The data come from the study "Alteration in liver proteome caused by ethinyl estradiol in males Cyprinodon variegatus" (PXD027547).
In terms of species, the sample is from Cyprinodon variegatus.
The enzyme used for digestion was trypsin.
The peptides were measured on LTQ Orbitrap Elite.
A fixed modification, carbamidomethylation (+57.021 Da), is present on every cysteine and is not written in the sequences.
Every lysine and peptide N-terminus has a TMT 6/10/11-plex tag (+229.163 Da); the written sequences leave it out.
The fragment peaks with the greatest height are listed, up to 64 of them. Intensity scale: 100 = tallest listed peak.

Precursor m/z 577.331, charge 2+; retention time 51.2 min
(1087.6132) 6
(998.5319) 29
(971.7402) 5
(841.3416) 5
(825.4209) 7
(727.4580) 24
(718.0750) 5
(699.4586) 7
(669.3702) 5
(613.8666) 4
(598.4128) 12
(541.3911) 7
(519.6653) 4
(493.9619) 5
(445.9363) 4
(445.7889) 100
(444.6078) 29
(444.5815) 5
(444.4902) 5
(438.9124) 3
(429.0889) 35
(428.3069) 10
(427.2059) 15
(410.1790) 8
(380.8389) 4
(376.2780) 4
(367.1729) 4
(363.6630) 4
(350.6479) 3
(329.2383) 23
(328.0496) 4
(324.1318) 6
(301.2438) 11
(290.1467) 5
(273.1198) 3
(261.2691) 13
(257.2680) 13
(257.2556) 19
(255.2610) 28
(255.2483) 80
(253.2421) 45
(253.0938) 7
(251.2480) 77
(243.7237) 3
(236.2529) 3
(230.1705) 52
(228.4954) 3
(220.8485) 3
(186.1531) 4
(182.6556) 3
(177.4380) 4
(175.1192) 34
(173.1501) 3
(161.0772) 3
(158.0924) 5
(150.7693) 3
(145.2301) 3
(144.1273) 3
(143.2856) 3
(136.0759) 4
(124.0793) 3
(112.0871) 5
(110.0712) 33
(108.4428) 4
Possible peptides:
1) VVLGEHDR 99%
Mods: only the fixed ones
Share of listed intensity explained: 31%
Bonds covered: 7 of 7
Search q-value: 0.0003
Measured neutral mass: 1152.647 Da
Residues whose order the peaks leave open: none
Fragment matches: 110.0712 Imm-H; 112.0871 Imm-R-NH3; 158.0924 y1-NH3; 175.1192 y1; 230.1705 whole tag; 273.1198 y2-NH3; 290.1467 y2; 301.2438 a1; 324.1318 int. GEH; 329.2383 b1; 410.1790 y3-NH3; 427.2059 y3; 428.3069 b2; 541.3911 b3; 598.4128 b4; 699.4586 a5; 727.4580 b5; 825.4209 y7